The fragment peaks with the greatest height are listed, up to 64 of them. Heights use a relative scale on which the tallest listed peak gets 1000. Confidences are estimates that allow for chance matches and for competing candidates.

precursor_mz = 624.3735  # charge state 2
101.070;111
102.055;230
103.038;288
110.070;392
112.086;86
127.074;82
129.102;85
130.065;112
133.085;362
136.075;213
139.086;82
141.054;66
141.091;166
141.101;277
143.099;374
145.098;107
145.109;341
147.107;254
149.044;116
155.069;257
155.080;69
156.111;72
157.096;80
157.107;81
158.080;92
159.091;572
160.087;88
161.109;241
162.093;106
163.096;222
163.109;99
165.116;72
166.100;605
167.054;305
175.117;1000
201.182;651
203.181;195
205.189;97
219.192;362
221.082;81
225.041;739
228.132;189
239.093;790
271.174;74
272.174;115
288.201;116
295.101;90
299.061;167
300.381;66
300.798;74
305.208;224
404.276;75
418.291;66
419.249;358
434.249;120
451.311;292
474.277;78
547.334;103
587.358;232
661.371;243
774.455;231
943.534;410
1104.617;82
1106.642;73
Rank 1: (+304.21)-NIEIWIR 0.55; none of these 0.45
Matched peaks: 175.117 -> y_1; 288.201 -> y_2; 474.277 -> y_3; 587.358 -> y_4; 419.249 -> b_1; 661.371 -> b_3; 774.455 -> b_4; 157.107 -> y_1-18; 271.174 -> y_2-17; 102.055 -> immonium E; 112.086 -> immonium R-17; 159.091 -> immonium W; 305.208 -> cleaved tag

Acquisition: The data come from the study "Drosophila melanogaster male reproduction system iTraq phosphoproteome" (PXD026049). Taxonomy: Drosophila melanogaster. Male reproductive systems (testis, accessory gland, ejaculatory duct and bulb) dissected; proteins extracted, digested, iTRAQ-labelled, phosphopeptides enriched with TiO2; LC-MS/MS on Q Exactive HF. Peptides were produced with trypsin as the protease. Tandem mass spectra were obtained on Q Exactive HF by means of HCD fragmentation.